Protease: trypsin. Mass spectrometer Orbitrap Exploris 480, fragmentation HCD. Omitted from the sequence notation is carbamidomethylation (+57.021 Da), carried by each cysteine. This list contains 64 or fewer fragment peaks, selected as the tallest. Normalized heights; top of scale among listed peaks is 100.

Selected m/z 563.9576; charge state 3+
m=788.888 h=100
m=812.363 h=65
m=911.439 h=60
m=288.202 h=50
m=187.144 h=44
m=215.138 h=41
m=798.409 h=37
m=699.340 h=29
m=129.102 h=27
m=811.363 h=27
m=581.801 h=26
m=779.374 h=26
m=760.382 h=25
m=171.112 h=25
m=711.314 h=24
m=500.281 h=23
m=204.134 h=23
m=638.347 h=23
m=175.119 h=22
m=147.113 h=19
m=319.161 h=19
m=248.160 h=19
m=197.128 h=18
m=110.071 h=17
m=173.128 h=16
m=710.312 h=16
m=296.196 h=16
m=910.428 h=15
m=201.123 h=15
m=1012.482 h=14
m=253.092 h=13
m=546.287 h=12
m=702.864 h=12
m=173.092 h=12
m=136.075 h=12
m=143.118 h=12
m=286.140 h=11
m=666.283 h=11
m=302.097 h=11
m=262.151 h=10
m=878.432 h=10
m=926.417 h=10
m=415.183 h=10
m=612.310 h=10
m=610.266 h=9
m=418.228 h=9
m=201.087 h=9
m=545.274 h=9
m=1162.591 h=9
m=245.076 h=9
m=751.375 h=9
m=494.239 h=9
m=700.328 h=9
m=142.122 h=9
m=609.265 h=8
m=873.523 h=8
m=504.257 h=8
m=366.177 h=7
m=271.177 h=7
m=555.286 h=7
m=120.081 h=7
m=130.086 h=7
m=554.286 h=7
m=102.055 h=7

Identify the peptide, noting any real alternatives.
IGDELGGHIVSGHVDGK (99%)

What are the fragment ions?
mz,ion
102.055,imm E
110.071,imm H
129.102,y1-H2O
130.086,y1-NH3
143.118,a2
147.113,y1
171.112,b2
204.134,y2
286.140,b3
302.097,GDE internal
319.161,y3
415.183,b4
418.228,y4
555.286,y5
581.801,y12++
612.310,y6
638.347,y13++
699.340,y7
702.864,y14++
751.375,y15-H2O++
760.382,y15++
779.374,b8
788.888,y16++
798.409,y8
1162.591,y12
Looks chimeric with: LTVTTDSMTR, 2+, precursor 562.79. Ions: y1 175.119, b2 215.138, y4 494.239, y5 609.265, y6 710.312, y7 811.363, y8 910.428